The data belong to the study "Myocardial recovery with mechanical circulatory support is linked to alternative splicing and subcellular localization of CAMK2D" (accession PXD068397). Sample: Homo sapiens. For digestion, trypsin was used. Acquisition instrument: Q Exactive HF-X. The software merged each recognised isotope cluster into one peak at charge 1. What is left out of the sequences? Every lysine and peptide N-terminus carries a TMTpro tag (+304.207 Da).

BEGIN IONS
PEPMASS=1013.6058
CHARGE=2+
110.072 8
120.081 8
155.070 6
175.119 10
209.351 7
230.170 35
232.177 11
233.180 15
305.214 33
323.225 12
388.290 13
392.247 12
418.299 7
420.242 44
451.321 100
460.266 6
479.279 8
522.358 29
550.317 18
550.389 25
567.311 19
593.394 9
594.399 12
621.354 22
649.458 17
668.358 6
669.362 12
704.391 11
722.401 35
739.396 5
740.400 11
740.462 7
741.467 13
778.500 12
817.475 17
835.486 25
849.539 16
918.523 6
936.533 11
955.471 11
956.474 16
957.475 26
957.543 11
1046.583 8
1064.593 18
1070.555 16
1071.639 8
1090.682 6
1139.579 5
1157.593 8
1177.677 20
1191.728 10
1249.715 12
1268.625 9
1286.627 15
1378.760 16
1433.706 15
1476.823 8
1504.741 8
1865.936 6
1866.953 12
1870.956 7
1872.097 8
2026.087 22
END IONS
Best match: SSAATITQLAEVVK (confident, 99%)
Formula: C77[13C]14H158N18[15N]4O28 | Precursor error: +0.2 ppm | Cleavages seen: 13 of 13 | Residues the ladder does not order: none
What each peak is: cleaved tag at 305.214; b1 at 392.247; y1 at 451.321; b2 at 479.279; b3 at 550.317; y2 at 550.389; b4 at 621.354; y3 at 649.458; b5-H2O at 704.391; b5 at 722.401; y4 at 778.500; b6-H2O at 817.475; b6 at 835.486; y5 at 849.539; b7-H2O at 918.523; b7 at 936.533; b8-H2O at 1046.583; b8 at 1064.593; y7 at 1090.682; b9 at 1177.677; y8 at 1191.728; b12 at 1476.823